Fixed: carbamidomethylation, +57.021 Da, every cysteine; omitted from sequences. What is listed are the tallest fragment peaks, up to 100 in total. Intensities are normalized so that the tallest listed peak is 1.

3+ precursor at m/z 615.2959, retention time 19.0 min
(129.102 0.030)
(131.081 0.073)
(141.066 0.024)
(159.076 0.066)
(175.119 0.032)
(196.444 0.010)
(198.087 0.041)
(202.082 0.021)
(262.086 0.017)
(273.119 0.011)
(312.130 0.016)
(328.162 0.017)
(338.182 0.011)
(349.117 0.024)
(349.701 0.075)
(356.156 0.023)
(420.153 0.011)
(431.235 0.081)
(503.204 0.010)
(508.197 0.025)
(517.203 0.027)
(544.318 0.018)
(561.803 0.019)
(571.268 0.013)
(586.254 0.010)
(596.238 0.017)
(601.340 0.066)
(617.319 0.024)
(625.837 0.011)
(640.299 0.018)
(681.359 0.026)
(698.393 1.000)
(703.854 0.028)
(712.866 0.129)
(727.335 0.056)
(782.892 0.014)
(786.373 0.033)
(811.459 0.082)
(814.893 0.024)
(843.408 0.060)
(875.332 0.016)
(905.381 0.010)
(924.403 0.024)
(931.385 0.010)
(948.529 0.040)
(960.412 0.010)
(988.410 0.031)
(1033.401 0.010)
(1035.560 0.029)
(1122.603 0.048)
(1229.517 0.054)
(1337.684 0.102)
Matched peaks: 175.119 y1+, 431.235 y4+, 544.318 y5+, 601.340 y6+, 698.393 y7+, 349.701 y7++, 948.529 y9+, 1035.560 y10+, 1122.603 y11+, 561.803 y11++, 625.837 y12++, 1337.684 y13+, 712.866 y14++, 786.373 y15++, 814.893 y16++, 843.408 y17++, 159.076 b2+, 273.119 b4+, 420.153 b5+, 1033.401 b11+, 517.203 b11++, 681.359 y7-NH3+, 617.319 y12-NH3++, 703.854 y14-H2O++, 782.892 y16-CH4SO++, 141.066 b2-H2O+, 198.087 b3-H2O+, 356.156 b5-CH4SO+, 508.197 b11-H2O++, 131.081 a2+, 202.082 int(SGG), 262.086 int(GGM[Oxidation]), 312.130 int(SSH), 338.182 int(SHL), 349.117 int(SGGM[Oxidation])
Matches:
#1 ASGGM[Oxidation]SSQSSHLPGIGAQR	high, 99%
PTMs: oxidation on M5; Monoisotopic mass: 1842.8643 Da; Precursor mass error: +0.9 ppm; Explained intensity: 84%; Bonds covered: 15 of 18; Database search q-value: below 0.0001; Protein match: Cullin-1 (SMACR_07196, A0A8S8ZRM1); Protein positions: 64-82; Taxon: Sordaria macrospora; Measured neutral mass: 1842.866 Da

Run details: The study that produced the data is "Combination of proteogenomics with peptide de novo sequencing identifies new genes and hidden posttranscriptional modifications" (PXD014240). Species of origin: Sordaria macrospora. Sample details: strain: R19027 (wild type); genotype: wild type; genome: PRJNA391581; material: mycelium; time: 7 days; medium: BMM liquid medium; method: trypsin digestion, pH 8. Protease used: trypsin.